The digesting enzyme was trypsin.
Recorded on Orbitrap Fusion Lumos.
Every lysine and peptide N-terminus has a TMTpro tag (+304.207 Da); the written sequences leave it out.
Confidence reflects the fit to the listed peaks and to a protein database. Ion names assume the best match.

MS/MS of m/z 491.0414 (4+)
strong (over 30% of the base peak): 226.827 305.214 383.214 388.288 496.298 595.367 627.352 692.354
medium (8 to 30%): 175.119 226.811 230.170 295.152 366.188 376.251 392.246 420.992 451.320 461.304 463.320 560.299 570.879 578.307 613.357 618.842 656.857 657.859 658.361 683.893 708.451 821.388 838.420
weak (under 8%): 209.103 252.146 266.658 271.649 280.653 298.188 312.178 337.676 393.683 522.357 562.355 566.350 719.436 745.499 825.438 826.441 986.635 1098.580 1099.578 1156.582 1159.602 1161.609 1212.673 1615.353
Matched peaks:
b6++	627.352
y4+	496.298
y5+	595.367
whole tag	305.214
b4+	692.354
y3+	383.214
y6+	708.451
y7++	570.879
b3+	578.307
y1+	175.119
b7++	683.893
b1+	376.251
b6-NH3++	618.842
b5+	821.388
b3-H2O+	560.299
y2-NH3+	295.152
y3-NH3+	366.188
y2+	312.178
int(EK)	562.355
y5++	298.188
int(AH)	209.103
Match: ADSNEKIVIAHR
Match confidence: 0.99
Chemical formula: C73[13C]14H147N21[15N]4O25 | Monoisotopic mass: 1960.1351 Da | Precursor error: +0.7 ppm | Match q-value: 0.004 | Precursor neutral mass: 1960.136 Da | Cleavage: one end was not made by the enzyme